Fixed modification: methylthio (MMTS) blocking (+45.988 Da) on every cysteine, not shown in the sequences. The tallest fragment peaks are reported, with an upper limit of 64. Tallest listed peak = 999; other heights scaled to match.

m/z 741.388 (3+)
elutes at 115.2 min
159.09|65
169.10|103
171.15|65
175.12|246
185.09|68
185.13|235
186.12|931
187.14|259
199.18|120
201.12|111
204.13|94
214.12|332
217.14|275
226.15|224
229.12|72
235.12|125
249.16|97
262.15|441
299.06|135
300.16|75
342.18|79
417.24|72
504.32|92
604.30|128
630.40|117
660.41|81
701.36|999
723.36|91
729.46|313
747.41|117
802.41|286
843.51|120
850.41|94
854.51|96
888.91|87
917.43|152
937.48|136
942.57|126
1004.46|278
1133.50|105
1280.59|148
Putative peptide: NVPKPPPLVFESDTPGGIDSR
ID confidence: 99%
PTMs: none; Elemental formula: C99H156N26O32; Monoisotopic mass: 2221.1379 Da; Cleavages seen: 11 of 20; From protein: Transcription factor tau 95 kDa subunit (TFC1, P32367); Location: 405-425; Taxon: Saccharomyces cerevisiae; Observed mass: 2221.142 Da
Peak identities: 175.12 [y1] | 262.15 [y2] | 604.30 [y6] | 701.36 [y7] | 802.41 [y8] | 917.43 [y9] | 1004.46 [y10] | 1133.50 [y11] | 1280.59 [y12] | 214.12 [b2] | 843.51 [b8] | 942.57 [b9] | 342.18 [y7-H2O++] | 186.12 [a2] | 201.12 [int ID-CO] | 226.15 [int PK] | 229.12 [int ID] | 504.32 [int PPPLV] | 630.40 [int PKPPPL]

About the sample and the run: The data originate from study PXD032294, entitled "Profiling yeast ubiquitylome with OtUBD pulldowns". organism=Saccharomyces cerevisiae. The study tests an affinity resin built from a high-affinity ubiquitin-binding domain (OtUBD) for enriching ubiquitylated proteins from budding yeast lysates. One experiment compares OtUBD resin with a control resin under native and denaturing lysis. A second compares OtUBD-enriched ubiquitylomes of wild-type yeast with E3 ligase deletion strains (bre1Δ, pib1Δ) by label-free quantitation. The sample: material: whole cell lysate, affinity pulldown eluate; medium: YPD; time: mid-exponential phase. Proteolysis: trypsin. Acquisition was done on Q Exactive.